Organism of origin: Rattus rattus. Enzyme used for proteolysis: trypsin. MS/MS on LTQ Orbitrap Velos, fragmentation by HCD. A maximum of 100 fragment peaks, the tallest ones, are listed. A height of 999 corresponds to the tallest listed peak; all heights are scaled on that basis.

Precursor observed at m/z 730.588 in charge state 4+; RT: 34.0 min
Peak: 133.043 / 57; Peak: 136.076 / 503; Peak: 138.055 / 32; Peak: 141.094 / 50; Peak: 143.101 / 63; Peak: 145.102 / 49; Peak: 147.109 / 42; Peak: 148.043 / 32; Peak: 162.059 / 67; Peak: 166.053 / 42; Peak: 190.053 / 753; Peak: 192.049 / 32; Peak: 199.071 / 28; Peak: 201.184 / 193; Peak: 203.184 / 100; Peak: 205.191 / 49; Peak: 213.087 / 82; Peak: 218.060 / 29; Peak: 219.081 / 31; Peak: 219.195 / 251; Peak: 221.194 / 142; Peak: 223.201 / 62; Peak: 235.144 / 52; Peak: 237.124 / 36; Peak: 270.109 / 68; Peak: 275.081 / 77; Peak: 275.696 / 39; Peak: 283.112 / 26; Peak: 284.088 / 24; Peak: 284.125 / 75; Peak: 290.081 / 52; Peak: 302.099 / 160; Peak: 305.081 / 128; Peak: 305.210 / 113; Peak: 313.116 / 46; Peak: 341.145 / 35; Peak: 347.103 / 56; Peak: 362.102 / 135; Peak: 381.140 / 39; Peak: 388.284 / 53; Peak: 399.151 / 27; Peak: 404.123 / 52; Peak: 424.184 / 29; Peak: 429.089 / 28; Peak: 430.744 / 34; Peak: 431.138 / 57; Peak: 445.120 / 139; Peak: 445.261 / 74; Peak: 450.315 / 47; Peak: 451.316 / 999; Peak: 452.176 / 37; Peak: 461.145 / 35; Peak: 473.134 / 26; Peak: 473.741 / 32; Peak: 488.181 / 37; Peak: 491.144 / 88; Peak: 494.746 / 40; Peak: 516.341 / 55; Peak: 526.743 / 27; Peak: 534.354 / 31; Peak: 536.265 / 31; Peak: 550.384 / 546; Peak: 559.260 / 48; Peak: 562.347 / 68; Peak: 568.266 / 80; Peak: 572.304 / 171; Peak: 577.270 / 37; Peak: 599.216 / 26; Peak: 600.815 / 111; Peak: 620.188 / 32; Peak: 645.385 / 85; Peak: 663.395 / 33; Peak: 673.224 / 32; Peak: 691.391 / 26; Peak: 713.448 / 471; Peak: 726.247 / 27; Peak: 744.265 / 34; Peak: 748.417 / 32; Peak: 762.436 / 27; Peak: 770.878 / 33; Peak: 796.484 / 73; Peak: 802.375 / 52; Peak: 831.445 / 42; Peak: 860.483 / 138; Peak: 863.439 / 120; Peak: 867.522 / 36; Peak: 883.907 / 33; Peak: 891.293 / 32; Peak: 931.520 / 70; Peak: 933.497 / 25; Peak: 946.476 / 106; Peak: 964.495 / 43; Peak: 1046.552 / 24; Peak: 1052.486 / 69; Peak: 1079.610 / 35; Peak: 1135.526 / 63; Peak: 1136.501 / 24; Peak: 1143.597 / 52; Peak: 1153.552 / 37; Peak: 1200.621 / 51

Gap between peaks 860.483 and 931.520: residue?
A residue mass of 71.037, that of alanine (A), matches the observed gap of 71.037.

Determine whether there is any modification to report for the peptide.
Reportable modification: yes; acetylation on the N-terminus, oxidation on M1, an iTRAQ 8-plex tag on K6, carbamidomethylation on C11, oxidation on M17 and an iTRAQ 8-plex tag on K20.

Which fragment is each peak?
451.316 y1 | 550.384 y2 | 275.696 y2++ | 713.448 y3 | 860.483 y4 | 430.744 y4++ | 931.520 y5 | 1046.552 y6 | 1143.597 y7 | 572.304 y7++ | 1200.621 y8 | 600.815 y8++ | 802.375 y12++ | 883.907 y13++ | 190.053 b1 | 305.081 b2 | 362.102 b3 | 491.144 b4 | 620.188 b5 | 1052.486 b6 | 526.743 b6++ | 1153.552 b7 | 577.270 b7++ | 796.484 y4-CH4SO | 867.522 y5-CH4SO | 1079.610 y7-CH4SO | 473.134 b4-H2O | 1135.526 b7-H2O | 1136.501 b7-NH3 | 568.266 b7-H2O++ | 162.059 a1 | 213.087 internal-PD | 218.060 internal-GC[+57.0215] | 219.081 internal-AM[+15.9949] | 270.109 internal-GPD | 275.081 internal-GGC[+57.0215] | 284.088 internal-DGE-H2O | 284.125 internal-EGP | 290.081 internal-C[+57.0215]E | 302.099 internal-DGE | 341.145 internal-GPDA | 347.103 internal-GC[+57.0215]E | 399.151 internal-EGPD | 404.123 internal-GGC[+57.0215]E | 431.138 internal-DGEE | 516.341 internal-K[+304.2054]T-H2O | 534.354 internal-K[+304.2054]T | 562.347 internal-EK[+304.2054] | 645.385 internal-EK[+304.2054]T-H2O | 663.395 internal-EK[+304.2054]T | 691.391 internal-EEK[+304.2054] | 748.417 internal-GEEK[+304.2054] | 133.043 imm. C(cam) | 136.076 imm. Y | 305.210 tag ion

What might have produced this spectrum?
[+42.0106]-M[+15.9949]DGEEK[+304.2054]TYGGC[+57.0215]EGPDAM[+15.9949]YVK[+304.2054]
How sure: 0.99

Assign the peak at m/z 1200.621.
The signal at m/z 1200.621 is annotated y8: the last 8 residues (GPDAMYVK), charge 1+.